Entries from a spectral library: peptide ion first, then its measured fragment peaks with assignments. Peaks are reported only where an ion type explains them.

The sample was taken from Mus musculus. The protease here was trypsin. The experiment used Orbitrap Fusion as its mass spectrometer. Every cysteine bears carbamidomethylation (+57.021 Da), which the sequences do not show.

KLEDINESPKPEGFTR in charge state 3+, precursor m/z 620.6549
(175.119, 71) "y1"
(226.155, 370) "PK internal"
(244.092, 54) "NE internal"
(313.188, 48) "SPK internal"
(331.123, 53) "NES internal"
(353.680, 82) "y6++"
(358.162, 121) "LED internal"
(417.731, 52) "y7++"
(480.257, 140) "y4"
(509.769, 68) "y9++"
(609.303, 97) "y5"
(614.985, 142) "prec-NH3+++"
(631.308, 74) "y11++"
(687.857, 127) "y12++"
(689.335, 54) "y6-NH3"
(706.352, 999) "y6"
(745.367, 130) "y13++"
(800.885, 71) "y14-H2O++"
(801.380, 80) "y14-NH3++"
(809.892, 460) "y14++"
(842.429, 68) "b7"
(866.430, 470) "y15++"
(929.454, 112) "b8"
(931.500, 363) "y8"
(1018.526, 183) "y9"
(1147.576, 109) "y10"
(1261.614, 114) "y11"
Match confidence: 0.99